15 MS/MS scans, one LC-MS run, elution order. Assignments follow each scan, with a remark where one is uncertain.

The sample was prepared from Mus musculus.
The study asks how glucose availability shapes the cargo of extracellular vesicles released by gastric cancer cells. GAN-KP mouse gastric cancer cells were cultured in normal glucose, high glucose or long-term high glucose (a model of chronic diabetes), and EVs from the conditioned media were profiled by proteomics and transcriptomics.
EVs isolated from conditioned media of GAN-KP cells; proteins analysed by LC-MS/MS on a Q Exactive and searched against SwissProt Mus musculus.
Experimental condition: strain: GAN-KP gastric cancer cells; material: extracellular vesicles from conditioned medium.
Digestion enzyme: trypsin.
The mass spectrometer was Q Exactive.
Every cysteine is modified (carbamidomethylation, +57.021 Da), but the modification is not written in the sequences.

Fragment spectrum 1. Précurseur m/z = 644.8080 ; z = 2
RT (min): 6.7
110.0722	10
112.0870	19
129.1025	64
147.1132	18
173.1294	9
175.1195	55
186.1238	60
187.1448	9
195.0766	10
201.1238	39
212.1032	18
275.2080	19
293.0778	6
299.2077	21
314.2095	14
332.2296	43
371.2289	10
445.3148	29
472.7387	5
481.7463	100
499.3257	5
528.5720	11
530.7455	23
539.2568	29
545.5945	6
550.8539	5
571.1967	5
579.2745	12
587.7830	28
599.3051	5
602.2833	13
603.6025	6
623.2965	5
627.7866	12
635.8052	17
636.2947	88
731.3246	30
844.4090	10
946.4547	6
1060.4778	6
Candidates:
- NPDTIEQCRR (prob. 90%)
Elemental formula: C50H85N19O19S
Error: +1.9 ppm
Peaks accounted for: 175.12: y1 | 481.75: y7^2 | 539.26: y8^2 | 587.78: y9^2 | 212.10: b2 | 602.28: y4-17 | 731.32: y5-17 | 844.41: y6-17 | 472.74: y7-18^2 | 1060.48: y8-17 | 530.75: y8-17^2 | 579.27: y9-17^2 | 195.08: b2-17 | 635.81: precursor-18^2 | 636.29: precursor-17^2 | 112.09: R-17 immonium

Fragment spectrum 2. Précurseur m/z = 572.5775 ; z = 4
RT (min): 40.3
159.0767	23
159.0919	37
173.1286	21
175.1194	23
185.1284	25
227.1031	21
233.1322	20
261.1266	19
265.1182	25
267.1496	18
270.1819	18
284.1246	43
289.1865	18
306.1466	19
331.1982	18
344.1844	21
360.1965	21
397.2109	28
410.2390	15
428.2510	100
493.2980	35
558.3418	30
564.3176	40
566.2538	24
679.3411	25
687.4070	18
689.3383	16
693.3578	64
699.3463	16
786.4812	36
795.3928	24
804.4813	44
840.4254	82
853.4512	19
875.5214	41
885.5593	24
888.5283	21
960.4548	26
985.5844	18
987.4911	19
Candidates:
- VKLEGHELPADLPPHLIPPSK (prob. 90%)
Elemental formula: C106H171N27O29
Error: +3.2 ppm
Peaks accounted for: 331.20: y3 | 428.25: y4 | 888.53: y8 | 985.58: y9 | 493.30: y9^2 | 397.21: b7^2 | 410.24: y4-18 | 284.12: PAD internal | 558.34: PPHLI internal

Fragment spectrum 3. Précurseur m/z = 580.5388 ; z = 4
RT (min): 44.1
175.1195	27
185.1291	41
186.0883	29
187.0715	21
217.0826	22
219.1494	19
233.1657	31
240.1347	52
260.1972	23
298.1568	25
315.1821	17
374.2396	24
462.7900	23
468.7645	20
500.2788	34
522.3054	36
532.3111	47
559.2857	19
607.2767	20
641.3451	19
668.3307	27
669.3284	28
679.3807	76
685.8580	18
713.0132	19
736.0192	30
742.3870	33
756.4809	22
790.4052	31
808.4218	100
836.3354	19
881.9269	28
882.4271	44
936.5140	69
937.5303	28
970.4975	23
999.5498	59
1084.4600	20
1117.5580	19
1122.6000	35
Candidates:
- IADEKYNDTFWKEFGTNIK (prob. 99%)
Elemental formula: C107H155N25O33
Error: +1.8 ppm
Peaks accounted for: 260.20: y2 | 374.24: y3 | 532.31: y5 | 679.38: y6 | 808.42: y7 | 936.51: y8 | 468.76: y8^2 | 1122.60: y9 | 685.86: y11^2 | 881.93: y14^2 | 736.02: y18^3 | 185.13: b2 | 790.41: y7-18 | 187.07: AD internal | 217.08: DT internal | 315.18: WK internal | 882.43: y14^2 iso1

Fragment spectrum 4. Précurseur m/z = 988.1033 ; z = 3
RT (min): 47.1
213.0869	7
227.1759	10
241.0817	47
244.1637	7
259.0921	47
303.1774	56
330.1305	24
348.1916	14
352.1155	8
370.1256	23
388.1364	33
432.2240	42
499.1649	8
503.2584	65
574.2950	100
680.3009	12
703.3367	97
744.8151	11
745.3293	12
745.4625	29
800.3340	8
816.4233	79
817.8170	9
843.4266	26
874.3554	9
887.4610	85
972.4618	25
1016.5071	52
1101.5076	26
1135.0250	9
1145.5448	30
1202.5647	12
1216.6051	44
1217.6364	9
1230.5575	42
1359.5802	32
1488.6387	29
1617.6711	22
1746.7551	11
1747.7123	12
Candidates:
- ILSDREEEEEEEEEAEEALEAAEQR (prob. 99%)
Elemental formula: C119H188N32O56
Error: +1.1 ppm
Peaks accounted for: 303.18: y2 | 432.22: y3 | 503.26: y4 | 574.30: y5 | 703.34: y6 | 816.42: y7 | 887.46: y8 | 1016.51: y9 | 1145.54: y10 | 227.18: b2 | 843.43: b7 | 972.46: b8 | 1101.51: b9 | 1230.56: b10 | 1359.58: b11 | 680.30: b11^2 | 1488.64: b12 | 744.82: b12^2 | 1617.67: b13 | 800.33: b13-18^2 | 241.08: EE-18 internal | 259.09: EE internal | 330.13: EEA internal | 370.13: EEE-18 internal | 388.14: EEE internal

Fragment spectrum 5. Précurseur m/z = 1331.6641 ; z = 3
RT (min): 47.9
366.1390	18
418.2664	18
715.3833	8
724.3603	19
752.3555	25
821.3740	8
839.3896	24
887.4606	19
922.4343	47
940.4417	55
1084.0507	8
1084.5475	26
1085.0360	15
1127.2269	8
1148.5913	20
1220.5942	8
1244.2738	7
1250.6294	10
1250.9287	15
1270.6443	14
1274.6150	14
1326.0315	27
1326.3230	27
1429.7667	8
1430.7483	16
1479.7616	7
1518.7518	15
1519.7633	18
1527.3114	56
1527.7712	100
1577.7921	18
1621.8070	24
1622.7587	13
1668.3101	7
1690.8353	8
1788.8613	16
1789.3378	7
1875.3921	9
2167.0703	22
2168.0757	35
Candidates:
- LSLEGDHSTPPSAYGSVKPYTNFDAERDALNIETAVK (prob. 60%)
- none of these (prob. 40%)
Peaks accounted for: 418.27: y4 | 1429.77: y13 | 715.38: y13^2 | 2167.07: y19 | 1577.79: y29^2 | 752.36: b7 | 839.39: b8 | 940.44: b9 | 1527.77: y14-17 | 1518.75: y28-17^2 | 821.37: b8-18 | 922.43: b9-18 | 724.36: a7 | 2168.08: y19 iso1

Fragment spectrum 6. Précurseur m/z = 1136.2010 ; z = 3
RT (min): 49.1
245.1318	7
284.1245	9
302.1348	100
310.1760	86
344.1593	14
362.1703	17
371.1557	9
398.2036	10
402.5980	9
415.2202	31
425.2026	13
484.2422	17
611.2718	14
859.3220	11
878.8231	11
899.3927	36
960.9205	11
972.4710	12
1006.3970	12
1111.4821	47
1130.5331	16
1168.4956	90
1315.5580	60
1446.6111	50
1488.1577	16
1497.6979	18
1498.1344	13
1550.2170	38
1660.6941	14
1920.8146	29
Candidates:
- TAELSLDQFHDKTPYTIMFGPDKCGEDYK (prob. 90%)
Elemental formula: C151H224N36O50S2
Error: +8.2 ppm
Peaks accounted for: 310.18: y2 | 425.20: y3 | 611.27: y5 | 899.39: y7 | 1111.48: y9 | 1168.50: y10 | 1315.56: y11 | 1446.61: y12 | 1920.81: y16 | 960.92: y16^2 | 302.13: b3 | 415.22: b4 | 1488.16: y25-17^2 | 284.12: b3-18 | 484.24: b5-18 | 972.47: b17-17^2 | 1130.53: precursor-17^3 | 245.13: IM internal | 344.16: TPY-18 internal | 362.17: TPY internal | 398.20: GPDK internal

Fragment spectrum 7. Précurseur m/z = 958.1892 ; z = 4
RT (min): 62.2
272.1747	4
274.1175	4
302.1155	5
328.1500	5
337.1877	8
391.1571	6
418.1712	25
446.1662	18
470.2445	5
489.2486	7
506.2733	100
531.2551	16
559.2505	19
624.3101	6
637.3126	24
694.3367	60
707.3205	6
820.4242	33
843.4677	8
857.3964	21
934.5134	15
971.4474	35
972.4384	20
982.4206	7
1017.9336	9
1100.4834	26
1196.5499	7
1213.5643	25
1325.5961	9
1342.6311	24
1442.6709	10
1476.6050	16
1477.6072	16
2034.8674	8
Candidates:
- GSDWLGDQDAIHYM[Oxidation]TEQAPASVVELENYGMPFSR (prob. 90%)
Elemental formula: C167H245N43O57S2
Error: +6.3 ppm
Peaks accounted for: 506.27: y4 | 637.31: y5 | 694.34: y6 | 857.40: y7 | 971.45: y8 | 1100.48: y9 | 1213.56: y10 | 1342.63: y11 | 446.17: b4 | 559.25: b5 | 982.42: b17^2 | 2034.87: b18 | 1017.93: b18^2 | 489.25: y4-17 | 1196.55: y10-17 | 1325.60: y11-17 | 418.17: a4 | 531.26: a5 | 274.12: DW-28 internal | 302.12: DW internal

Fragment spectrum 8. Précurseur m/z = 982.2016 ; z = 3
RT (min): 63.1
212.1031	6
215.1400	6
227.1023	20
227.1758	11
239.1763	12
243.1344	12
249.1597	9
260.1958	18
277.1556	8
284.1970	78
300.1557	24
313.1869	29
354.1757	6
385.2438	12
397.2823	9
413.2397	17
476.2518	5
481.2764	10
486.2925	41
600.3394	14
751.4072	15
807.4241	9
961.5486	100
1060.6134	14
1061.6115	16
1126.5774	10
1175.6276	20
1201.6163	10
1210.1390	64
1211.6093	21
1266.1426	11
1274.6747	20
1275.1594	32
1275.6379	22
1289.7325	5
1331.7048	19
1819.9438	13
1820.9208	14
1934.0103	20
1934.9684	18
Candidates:
- GLLIEPAANSYLLAERDLYLENPEIK (prob. 60%)
- none of these (prob. 40%)
Peaks accounted for: 260.20: y2 | 486.29: y4 | 600.34: y5 | 1210.14: y21^2 | 1274.67: y22^2 | 284.20: b3 | 397.28: b4 | 1201.62: y21-17^2 | 1266.14: y22-17^2 | 354.18: PAAN internal

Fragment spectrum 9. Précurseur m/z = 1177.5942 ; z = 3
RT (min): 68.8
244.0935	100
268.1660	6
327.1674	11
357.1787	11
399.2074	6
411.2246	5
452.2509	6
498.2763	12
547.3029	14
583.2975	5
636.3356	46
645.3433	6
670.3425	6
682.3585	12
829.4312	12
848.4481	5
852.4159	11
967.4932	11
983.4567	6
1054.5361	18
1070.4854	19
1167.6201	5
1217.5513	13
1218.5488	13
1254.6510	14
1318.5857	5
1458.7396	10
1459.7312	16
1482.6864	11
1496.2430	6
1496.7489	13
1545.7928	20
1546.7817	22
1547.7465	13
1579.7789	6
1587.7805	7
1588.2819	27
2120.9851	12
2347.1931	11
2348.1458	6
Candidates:
- DQIPSPGLMVFPKPQTALEYTFSMSEPQTYK (prob. 90%)
Elemental formula: C161H244N36O49S2
Error: +13.0 ppm
Peaks accounted for: 411.22: y3 | 636.34: y5 | 852.42: y7 | 983.46: y8 | 1070.49: y9 | 1217.55: y10 | 1318.59: y11 | 2120.99: y18 | 1587.78: y28^2 | 244.09: b2 | 357.18: b3 | 1496.75: b27^2 | 268.17: PGL internal | 327.17: PQT internal | 399.21: PGLM internal | 452.25: PSPGL internal | 498.28: PGLMV internal | 645.34: PGLMVF internal | 1218.55: y10 iso1

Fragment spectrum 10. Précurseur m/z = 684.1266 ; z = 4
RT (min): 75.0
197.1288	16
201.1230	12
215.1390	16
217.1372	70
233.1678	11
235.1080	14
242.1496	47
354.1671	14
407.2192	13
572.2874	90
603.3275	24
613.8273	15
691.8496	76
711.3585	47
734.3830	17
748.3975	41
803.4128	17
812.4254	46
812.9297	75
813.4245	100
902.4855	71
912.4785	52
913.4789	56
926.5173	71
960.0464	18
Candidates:
- LTKEEALHPDTFIQLALQLAYYR (prob. 90%)
Elemental formula: C127H197N31O36
Error: +8.6 ppm
Peaks accounted for: 572.29: y4 | 813.42: y6 | 407.22: y6^2 | 926.52: y7 | 215.14: b2 | 691.85: b12^2 | 748.40: b13^2 | 812.43: b14^2 | 603.33: b16^3 | 197.13: b2-18 | 803.41: b14-18^2 | 235.11: AY internal | 242.15: IQ internal | 812.93: b14^2 iso1

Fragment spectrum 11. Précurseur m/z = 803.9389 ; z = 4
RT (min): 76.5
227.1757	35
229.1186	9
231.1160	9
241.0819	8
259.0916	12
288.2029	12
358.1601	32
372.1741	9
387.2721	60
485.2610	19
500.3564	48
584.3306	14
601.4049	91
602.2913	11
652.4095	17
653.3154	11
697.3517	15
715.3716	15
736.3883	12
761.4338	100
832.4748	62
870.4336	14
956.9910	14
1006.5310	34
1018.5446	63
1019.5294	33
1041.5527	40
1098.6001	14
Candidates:
- LIEEVMIGEDKLIHFSGVALGEACTIVLR (prob. 90%)
Elemental formula: C143H238N36O43S2
Error: +8.7 ppm
Peaks accounted for: 288.20: y2 | 387.27: y3 | 500.36: y4 | 601.40: y5 | 761.43: y6 | 832.47: y7 | 1018.54: y9 | 227.18: b2 | 485.26: b4 | 584.33: b5 | 715.37: b6 | 1041.55: b19^2 | 229.12: EV internal | 231.12: VM internal | 241.08: EE-18 internal | 259.09: EE internal | 358.16: EEV internal | 372.17: IEE internal

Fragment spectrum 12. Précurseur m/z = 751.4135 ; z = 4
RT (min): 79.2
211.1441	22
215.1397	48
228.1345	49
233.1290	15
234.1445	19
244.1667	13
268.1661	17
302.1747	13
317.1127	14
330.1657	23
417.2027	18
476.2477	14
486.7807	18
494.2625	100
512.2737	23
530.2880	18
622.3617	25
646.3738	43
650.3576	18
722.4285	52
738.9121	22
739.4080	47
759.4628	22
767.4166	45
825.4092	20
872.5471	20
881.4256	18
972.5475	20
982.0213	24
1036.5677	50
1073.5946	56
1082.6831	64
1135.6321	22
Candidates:
- SITDIINIGIGGSDLGPLMVTEALKPYSK (prob. 90%)
Elemental formula: C134H224N32O43S
Error: +6.8 ppm
Peaks accounted for: 234.14: y2 | 494.26: y4 | 622.36: y5 | 1036.57: y9 | 1135.63: y10 | 738.91: y13^2 | 767.42: y14^2 | 982.02: y19^2 | 972.55: y28^3 | 302.17: b3 | 417.20: b4 | 530.29: b5 | 476.25: y4-18 | 512.27: b5-18 | 739.41: b7-18 | 211.14: PL internal | 215.14: IT internal | 228.13: IN internal | 268.17: LGP internal | 317.11: GGSD internal | 330.17: ITD internal

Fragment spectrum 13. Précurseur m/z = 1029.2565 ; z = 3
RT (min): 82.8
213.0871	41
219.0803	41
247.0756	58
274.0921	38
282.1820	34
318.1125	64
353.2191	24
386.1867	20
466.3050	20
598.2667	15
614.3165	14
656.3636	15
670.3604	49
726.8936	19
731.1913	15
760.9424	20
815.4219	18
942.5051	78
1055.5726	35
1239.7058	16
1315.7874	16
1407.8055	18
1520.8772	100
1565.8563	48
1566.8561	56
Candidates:
- LSPDPCKPLAFLLIPAIAILGNTHTVSVK (prob. 60%)
- none of these (prob. 40%)
Peaks accounted for: 942.51: y9 | 1055.57: y10 | 1239.71: y12 | 1520.88: y15 | 760.94: y15^2 | 670.36: b12^2 | 726.89: b13^2 | 1565.86: b14 | 213.09: PD internal | 282.18: PLA internal | 353.22: PAIA internal | 386.19: PCK internal | 466.31: PAIAI internal | 598.27: PDPCK internal | 1566.86: b14 iso1

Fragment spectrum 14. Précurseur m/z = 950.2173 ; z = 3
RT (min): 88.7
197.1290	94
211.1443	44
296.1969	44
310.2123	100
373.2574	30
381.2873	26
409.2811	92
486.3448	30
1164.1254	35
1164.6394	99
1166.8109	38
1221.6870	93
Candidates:
- LPVVIGGLLDVDCSEDVIKNLILVVR (prob. 90%)
Elemental formula: C128H222N32O38S
Error: +5.5 ppm
Peaks accounted for: 373.26: y3 | 486.34: y4 | 1166.81: y10 | 1164.13: y21^2 | 211.14: b2 | 310.21: b3 | 409.28: b4 | 381.29: a4 | 197.13: PV internal | 296.20: PVV internal

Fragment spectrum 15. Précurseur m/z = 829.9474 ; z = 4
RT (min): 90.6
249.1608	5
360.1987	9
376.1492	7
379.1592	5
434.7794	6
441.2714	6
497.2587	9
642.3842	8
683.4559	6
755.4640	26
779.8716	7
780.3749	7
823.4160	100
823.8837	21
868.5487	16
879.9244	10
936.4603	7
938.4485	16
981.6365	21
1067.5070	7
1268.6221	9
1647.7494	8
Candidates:
- SVKDLVILLYETALLSSGFSLEDPQTHANR (prob. 90%)
Elemental formula: C148H238N38O48
Error: +7.7 ppm
Peaks accounted for: 360.20: y3 | 497.26: y4 | 823.42: y7 | 938.45: y8 | 779.87: y14^2 | 879.92: y16^2 | 936.46: y17^2 | 642.38: b6 | 755.46: b7 | 868.55: b8 | 434.78: b8^2 | 981.64: b9 | 379.16: SSGF internal | 441.27: DLVI internal | 780.37: y14^2 iso1